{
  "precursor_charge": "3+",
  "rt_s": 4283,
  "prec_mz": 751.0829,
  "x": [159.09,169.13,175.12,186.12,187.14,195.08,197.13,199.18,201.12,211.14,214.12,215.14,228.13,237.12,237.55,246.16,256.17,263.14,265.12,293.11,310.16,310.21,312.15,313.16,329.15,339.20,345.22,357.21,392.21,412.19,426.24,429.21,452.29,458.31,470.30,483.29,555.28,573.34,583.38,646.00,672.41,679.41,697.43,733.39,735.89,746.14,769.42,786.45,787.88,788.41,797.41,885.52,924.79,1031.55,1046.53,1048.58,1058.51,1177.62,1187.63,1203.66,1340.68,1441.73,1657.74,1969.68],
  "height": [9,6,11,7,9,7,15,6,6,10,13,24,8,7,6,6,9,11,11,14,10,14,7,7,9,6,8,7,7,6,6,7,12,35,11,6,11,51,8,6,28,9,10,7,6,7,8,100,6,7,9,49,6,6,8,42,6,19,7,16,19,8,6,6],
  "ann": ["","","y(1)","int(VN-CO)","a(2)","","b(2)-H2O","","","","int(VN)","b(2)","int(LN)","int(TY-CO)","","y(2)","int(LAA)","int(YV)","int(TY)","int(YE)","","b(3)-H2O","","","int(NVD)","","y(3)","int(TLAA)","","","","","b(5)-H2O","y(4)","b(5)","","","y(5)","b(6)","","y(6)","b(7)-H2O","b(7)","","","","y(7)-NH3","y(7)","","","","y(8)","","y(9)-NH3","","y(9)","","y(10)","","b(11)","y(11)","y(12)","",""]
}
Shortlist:
1. LTLAALNLTYEYVNVDIVAR (99%)
Mods: none | Chemical formula: C103H167N25O31 | Mass error: +0.4 ppm | Bonds covered: 16 of 19 | Protein's organism: Drosophila melanogaster | Neutral mass: 2250.227 Da | Residues whose order the peaks leave open: L1-T2, L3-A5

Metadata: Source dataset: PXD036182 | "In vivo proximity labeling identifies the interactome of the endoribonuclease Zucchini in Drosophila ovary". Derived from Drosophila melanogaster. Experimental condition: material: ovary; extract: streptavidin-enriched biotinylated peptides. Enzymatic digestion was performed using trypsin. How were the spectra acquired? On Orbitrap Eclipse, using HCD.